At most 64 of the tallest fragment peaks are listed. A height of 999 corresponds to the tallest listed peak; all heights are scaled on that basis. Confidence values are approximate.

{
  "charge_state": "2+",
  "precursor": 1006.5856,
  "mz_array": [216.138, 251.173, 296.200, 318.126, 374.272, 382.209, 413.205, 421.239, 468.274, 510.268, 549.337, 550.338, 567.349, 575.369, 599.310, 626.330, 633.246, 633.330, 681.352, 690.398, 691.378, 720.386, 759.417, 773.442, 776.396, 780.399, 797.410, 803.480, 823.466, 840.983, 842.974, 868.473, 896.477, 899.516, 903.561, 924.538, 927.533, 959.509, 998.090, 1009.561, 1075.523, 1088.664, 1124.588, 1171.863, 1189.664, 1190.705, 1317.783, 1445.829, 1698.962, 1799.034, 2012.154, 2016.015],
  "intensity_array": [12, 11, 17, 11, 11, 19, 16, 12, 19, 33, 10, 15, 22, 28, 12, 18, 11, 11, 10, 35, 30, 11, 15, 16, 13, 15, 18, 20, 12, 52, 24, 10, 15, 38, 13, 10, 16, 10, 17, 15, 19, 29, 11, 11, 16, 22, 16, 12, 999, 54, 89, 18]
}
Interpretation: ITVPGVQQTSVVLDTTILK [near certain, 99%]
PTMs: none; Formula: C90H158N22O29; Explained intensity: 74%; Bond coverage: 10 of 18; Protein match: Spermatogenesis associated 31 subfamily D, member 1D (Spata31d1d, E9Q5W2); Measured neutral mass: 2011.157 Da; Order not fixed by the main ion series: I1-T2, P4-G5, S10-V12, T15-K19
Fragment annotation: 296.200 (b3-18) | 318.126 (DTT internal) | 382.209 (PGVQ internal) | 468.274 (b5) | 510.268 (PGVQQ internal) | 549.337 (b6-18) | 567.349 (b6) | 575.369 (y5) | 690.398 (y6) | 803.480 (y7) | 823.466 (b8) | 840.983 (y16-18^2+) | 899.516 (y17^2+) | 998.090 (prec-17^2+) | 1088.664 (y10) | 1317.783 (y12) | 1445.829 (y13) | 1698.962 (y16) | 2012.154 (prec)

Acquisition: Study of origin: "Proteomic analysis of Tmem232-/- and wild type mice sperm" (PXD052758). Species sampled: Mus musculus. The sample: material: sperm from caudal epididymis; time: 8 weeks old; multiplexed genotypes: Tmem232 knockout and wild type. The sample was digested using trypsin. MS used: timsTOF Pro. Where isotope peaks gave a fragment's charge, it was converted to its singly charged m/z.